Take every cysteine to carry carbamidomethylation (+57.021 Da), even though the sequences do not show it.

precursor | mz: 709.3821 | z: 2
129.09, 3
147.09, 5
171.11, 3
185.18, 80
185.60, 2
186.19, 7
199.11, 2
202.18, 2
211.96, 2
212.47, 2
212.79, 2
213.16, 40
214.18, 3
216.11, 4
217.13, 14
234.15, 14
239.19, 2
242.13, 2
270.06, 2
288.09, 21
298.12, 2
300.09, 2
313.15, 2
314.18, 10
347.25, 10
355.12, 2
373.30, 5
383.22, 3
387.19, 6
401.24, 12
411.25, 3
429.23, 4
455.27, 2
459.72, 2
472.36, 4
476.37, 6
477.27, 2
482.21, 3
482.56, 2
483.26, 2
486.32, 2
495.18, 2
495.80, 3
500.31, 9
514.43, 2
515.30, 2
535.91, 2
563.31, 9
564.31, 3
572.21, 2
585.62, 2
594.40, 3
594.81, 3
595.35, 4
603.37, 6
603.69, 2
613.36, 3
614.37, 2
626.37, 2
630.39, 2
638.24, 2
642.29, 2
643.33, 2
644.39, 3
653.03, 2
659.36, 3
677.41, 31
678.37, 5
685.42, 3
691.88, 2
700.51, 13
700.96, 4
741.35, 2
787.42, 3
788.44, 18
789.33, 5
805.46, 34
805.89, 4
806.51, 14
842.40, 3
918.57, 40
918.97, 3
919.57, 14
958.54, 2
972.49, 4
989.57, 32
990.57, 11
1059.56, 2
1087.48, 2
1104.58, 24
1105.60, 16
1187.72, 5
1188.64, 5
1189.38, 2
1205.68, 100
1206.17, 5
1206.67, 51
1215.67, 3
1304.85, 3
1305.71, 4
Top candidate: LVTDALQNSELSK, 99%
PTMs: none
Calculated mass: 1416.7460 Da
Precursor error: +2.6 ppm
Intensity explained: 70%
From protein: Multifunctional fusion protein (rpo1C, A9A460)
Taxon: Nitrosopumilus maritimus
Measured neutral mass: 1416.750 Da
What each peak is: 1205.68 = y11, 185.18 = a2, 918.57 = y8, 213.16 = b2, 805.46 = y7, 989.57 = y9, 677.41 = y6, 1104.58 = y10, 788.44 = y7-17, 1105.60 = y10 iso1, 234.15 = y2, 217.13 = y2-17, 700.51 = precursor-18^2+, 401.24 = a4, 990.57 = y9 iso1, 347.25 = y3, 314.18 = b3, 563.31 = y5, 500.31 = b5, 603.37 = y11^2+, 476.37 = y4, 147.09 = y1, 789.33 = y7-17 iso1, 678.37 = y6 iso1, 972.49 = y9-17, 429.23 = b4, 595.35 = b6-18, 472.36 = a5, 216.11 = y2-18, 482.21 = b5-18, 129.09 = y1-18, 787.42 = y7-18, 564.31 = y5 iso1, 659.36 = y6-18, 613.36 = b6, 411.25 = b4-18, 741.35 = b7, 477.27 = y4 iso1

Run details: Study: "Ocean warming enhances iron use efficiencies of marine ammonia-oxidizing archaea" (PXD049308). The sample material stems from Nitrosopumilus maritimus SCM1. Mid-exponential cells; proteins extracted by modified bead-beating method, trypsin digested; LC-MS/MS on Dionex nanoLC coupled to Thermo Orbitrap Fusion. Conditions of this sample: strain: SCM1; material: whole cells; medium: trace metal clean medium with 1 mM ammonia. Digestion of the proteins employed trypsin. Instrument | Orbitrap Fusion. Fragment masses are of low resolution, good to about 0.5 m/z.